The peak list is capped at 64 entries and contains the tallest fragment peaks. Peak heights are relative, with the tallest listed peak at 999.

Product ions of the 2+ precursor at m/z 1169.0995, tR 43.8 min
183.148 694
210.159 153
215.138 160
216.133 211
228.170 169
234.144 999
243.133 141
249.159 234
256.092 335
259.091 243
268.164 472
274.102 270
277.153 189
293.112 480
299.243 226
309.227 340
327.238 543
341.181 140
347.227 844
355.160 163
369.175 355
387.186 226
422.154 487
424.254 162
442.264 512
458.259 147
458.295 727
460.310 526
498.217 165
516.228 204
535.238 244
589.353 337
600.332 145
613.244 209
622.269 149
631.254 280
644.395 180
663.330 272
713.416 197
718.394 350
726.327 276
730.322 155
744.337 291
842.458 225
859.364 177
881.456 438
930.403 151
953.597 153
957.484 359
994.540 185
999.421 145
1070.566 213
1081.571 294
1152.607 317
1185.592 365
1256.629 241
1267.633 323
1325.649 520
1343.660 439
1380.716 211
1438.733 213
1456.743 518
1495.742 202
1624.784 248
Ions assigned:
  234.144 y2
  347.227 y3
  460.310 y4
  589.353 y5
  718.394 y6
  881.456 y7
  994.540 y8
  1081.571 y9
  1152.607 y10
  1267.633 y11
  1380.716 y12
  1495.742 y13
  1624.784 y14
  228.170 b2
  327.238 b3
  442.264 b4
  600.332 b6
  713.416 b7
  842.458 b8
  957.484 b9
  1070.566 b10
  1185.592 b11
  1256.629 b12
  1343.660 b13
  1456.743 b14
  216.133 y2-H2O
  210.159 b2-H2O
  309.227 b3-H2O
  424.254 b4-H2O
  1325.649 b13-H2O
  663.330 b13-H2O++
  1438.733 b14-H2O
  299.243 a3
  215.138 internal TI
  243.133 internal IE
  249.159 internal LY-CO
  256.092 internal N(+0.98)GT-H2O
  259.091 internal EE
  274.102 internal N(+0.98)GT
  277.153 internal LY
  293.112 internal YE
  387.186 internal N(+0.98)GTI
  422.154 internal YEE
  535.238 internal LYEE
Proposed sequence: KVVN(+0.98)GTIEDLDASLYEEILSK
How sure: firm, 98%
Alternatives: none close
Modifications: deamidation on N4
Molecular formula: C103H169N23O38
Mass error: -6.6 ppm
Cleavages seen: 17 of 20
Measured neutral mass: 2336.184 Da
Stretches of unproven order: K1-V2, G5-T6, S20-K21

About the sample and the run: The sample is from Flavobacterium johnsoniae UW101. Sample conditions: strain: UW101; material: soluble fraction; extract: SDS-PAGE gel bands, trypsin digest. Proteolysis: trypsin. MS used: Orbitrap Fusion Lumos.